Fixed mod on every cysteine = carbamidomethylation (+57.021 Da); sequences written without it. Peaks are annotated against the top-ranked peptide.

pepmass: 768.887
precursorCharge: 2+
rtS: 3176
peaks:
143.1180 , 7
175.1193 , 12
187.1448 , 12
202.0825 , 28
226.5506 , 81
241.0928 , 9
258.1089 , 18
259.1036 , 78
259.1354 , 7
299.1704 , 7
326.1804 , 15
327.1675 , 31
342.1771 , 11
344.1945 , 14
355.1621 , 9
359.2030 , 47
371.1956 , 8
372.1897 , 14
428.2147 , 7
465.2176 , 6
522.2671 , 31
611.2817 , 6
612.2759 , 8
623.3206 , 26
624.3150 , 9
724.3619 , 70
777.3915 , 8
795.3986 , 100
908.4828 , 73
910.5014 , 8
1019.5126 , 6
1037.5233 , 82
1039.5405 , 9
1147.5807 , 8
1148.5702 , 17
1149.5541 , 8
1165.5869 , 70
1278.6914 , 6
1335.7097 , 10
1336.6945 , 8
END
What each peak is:
175.1193 → y1
202.0825 → b2
241.0928 → b3-H2O
258.1089 → internal QE
259.1036 → b3
299.1704 → internal GLQ
342.1771 → y3-NH3
344.1945 → a4
355.1621 → b4-NH3
359.2030 → y3
371.1956 → internal LQE
372.1897 → b4
428.2147 → internal GLQE
522.2671 → y4
611.2817 → b6-H2O
623.3206 → y5
724.3619 → y6
777.3915 → y7-H2O
795.3986 → y7
908.4828 → y8
1019.5126 → y9-H2O
1037.5233 → y9
1147.5807 → y10-H2O
1148.5702 → y10-NH3
1165.5869 → y10
Ranking:
- SNGLQELATTYPSR (confidence 0.99)
Modifications: none; Elemental formula: C65H105N19O24; Bonds covered: 11 of 13; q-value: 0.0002; Neutral mass: 1535.759 Da; Stretches of unproven order: S1-N2, P12-S13

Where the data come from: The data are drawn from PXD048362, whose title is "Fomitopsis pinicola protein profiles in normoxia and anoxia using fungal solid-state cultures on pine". Sample from Fomitopsis pinicola. Proteins were proteolysed with trypsin. Source instrument: Orbitrap Exploris 480.